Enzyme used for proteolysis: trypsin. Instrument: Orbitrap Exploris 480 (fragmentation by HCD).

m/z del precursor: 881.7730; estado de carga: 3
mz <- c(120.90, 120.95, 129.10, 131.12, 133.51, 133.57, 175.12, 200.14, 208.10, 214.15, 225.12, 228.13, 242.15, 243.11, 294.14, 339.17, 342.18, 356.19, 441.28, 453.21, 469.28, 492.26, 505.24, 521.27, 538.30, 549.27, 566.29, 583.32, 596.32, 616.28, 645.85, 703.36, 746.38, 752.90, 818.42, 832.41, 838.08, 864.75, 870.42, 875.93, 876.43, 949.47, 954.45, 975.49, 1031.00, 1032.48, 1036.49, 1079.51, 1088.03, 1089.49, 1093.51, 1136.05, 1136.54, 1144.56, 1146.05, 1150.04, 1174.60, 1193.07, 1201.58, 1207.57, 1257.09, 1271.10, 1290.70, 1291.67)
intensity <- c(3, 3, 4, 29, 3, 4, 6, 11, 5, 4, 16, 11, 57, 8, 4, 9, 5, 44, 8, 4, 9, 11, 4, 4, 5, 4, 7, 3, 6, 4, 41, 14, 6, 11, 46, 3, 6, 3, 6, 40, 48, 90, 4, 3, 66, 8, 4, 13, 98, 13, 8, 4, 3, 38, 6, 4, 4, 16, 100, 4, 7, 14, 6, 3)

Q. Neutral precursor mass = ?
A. 2642.297 Da, which is the difference m/z − 1.00728 multiplied by 3.

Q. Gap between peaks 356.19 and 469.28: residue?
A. Observed 113.09, residue mass 113.08, matched to leucine or isoleucine (L/I).

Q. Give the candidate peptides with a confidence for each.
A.
* LQNLNYFDMVDVAQVGSTRPGYR	99%

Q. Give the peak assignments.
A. 175.12 (y1); 492.26 (y4); 596.32 (y11++); 1290.70 (y12); 645.85 (y12++); 703.36 (y13++); 752.90 (y14++); 818.42 (y15++); 875.93 (y16++); 949.47 (y17++); 1031.00 (y18++); 1088.03 (y19++); 1144.56 (y20++); 1201.58 (y21++); 242.15 (b2); 356.19 (b3); 469.28 (b4); 583.32 (b5); 746.38 (b6); 975.49 (y9-NH3); 1174.60 (y11-NH3); 1079.51 (y19-NH3++); 1136.05 (y20-NH3++); 1193.07 (y21-NH3++); 1257.09 (y22-NH3++); 225.12 (b2-NH3); 339.17 (b3-NH3); 566.29 (b5-NH3); 876.43 (b7-NH3); 214.15 (a2); 441.28 (a4); 200.14 (internal NL-CO); 228.13 (internal NL); 243.11 (internal QN); 342.18 (internal NLN); 505.24 (internal NLNY)

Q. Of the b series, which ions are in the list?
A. b2, b3, b4, b5 and b6.

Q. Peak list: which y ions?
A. y1, y4, y11, y12, y13, y14, y15, y16, y17, y18, y19, y20 and y21.